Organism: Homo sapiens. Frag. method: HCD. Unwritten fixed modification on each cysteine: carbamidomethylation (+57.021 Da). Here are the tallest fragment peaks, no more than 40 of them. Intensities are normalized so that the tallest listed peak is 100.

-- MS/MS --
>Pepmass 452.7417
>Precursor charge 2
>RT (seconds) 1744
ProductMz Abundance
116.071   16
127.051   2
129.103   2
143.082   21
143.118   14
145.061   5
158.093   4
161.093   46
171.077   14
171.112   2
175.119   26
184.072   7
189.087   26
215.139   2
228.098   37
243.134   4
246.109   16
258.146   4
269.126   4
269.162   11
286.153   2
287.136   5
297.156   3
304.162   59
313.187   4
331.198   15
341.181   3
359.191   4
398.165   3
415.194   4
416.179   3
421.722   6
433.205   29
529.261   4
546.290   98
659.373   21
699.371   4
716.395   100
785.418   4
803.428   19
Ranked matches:
1. TSGILEER, 99%
PTMs: none
Theoretical neutral mass: 903.4662 Da
Protein's organism: Homo sapiens
Precursor neutral mass: 903.469 Da
Residues the ladder does not order: none
Peak identities: int. SG-H2O at 127.051, int. GI-CO at 143.118, int. SG at 145.061, y_1-NH3 at 158.093, a_2 at 161.093, b_2-H2O at 171.077, int. GI at 171.112, y_1 at 175.119, b_2 at 189.087, int. LE-CO at 215.139, b_3-H2O at 228.098, int. LE at 243.134, b_3 at 246.109, int. SGI at 258.146, y_2-H2O at 286.153, y_2-NH3 at 287.136, y_2 at 304.162, a_4 at 331.198, b_4-H2O at 341.181, b_4 at 359.191, y_3-H2O at 415.194, y_3-NH3 at 416.179, y_3 at 433.205, y_4-NH3 at 529.261, y_4 at 546.290, y_5 at 659.373, y_6-NH3 at 699.371, y_6 at 716.395, y_7-H2O at 785.418, y_7 at 803.428